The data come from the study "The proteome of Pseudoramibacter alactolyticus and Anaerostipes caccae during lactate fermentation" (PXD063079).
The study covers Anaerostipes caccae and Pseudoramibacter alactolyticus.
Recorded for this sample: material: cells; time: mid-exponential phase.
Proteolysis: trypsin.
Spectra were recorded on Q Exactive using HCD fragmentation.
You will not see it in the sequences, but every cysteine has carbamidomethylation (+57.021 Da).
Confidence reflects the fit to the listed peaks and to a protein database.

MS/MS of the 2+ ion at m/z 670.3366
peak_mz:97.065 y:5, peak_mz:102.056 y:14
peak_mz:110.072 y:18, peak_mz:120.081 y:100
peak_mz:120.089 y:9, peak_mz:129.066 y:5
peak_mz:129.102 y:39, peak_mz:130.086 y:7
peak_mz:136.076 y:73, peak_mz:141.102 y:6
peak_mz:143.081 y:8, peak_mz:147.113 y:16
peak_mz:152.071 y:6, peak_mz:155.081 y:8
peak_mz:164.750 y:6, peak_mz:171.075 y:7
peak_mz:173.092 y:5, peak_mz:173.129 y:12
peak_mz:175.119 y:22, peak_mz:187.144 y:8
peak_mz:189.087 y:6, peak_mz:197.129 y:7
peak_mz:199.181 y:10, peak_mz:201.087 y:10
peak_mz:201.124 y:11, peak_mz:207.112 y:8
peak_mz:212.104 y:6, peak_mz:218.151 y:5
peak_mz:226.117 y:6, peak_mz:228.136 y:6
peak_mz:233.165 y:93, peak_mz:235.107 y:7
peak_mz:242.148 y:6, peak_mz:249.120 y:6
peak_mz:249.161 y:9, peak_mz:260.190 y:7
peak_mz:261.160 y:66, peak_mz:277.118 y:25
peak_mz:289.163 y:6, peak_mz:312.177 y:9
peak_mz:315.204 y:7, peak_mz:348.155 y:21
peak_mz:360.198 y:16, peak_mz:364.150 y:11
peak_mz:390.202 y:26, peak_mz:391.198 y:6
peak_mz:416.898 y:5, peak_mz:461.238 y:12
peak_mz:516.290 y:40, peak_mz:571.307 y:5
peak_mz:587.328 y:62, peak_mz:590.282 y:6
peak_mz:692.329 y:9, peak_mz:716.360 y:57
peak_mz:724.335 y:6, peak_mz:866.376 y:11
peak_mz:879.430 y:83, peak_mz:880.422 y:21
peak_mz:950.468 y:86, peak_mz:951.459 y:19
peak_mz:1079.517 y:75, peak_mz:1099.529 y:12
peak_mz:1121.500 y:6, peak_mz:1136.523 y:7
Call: LFEAYEAGVANR (confidence 99%)
PTMs: none
Molecular formula: C60H90N16O19
Precursor mass error: +1.4 ppm
Species: Anaerostipes caccae
Neutral mass: 1338.659 Da
Order taken from the database: L1-F2, G8-V9
Annotation: 175.119 -> y1 +R, 289.163 -> y2 +N, 360.198 -> y3 +A, 516.290 -> y5 +GV, 587.328 -> y6 +A, 716.360 -> y7 +E, 879.430 -> y8 +Y, 950.468 -> y9 +A, 1079.517 -> y10 +E, 261.160 -> b2 +LF, 390.202 -> b3 +E, 461.238 -> b4 +A, 233.165 -> a2, 129.066 -> int(AG), 173.092 -> int(EA-CO), 201.087 -> int(EA), 207.112 -> int(AY-CO), 228.136 -> int(AGV), 235.107 -> int(AY), 277.118 -> int(FE), 348.155 -> int(FEA), 364.150 -> int(EAY), 102.056 -> imm(E), 120.081 -> imm(F), 136.076 -> imm(Y)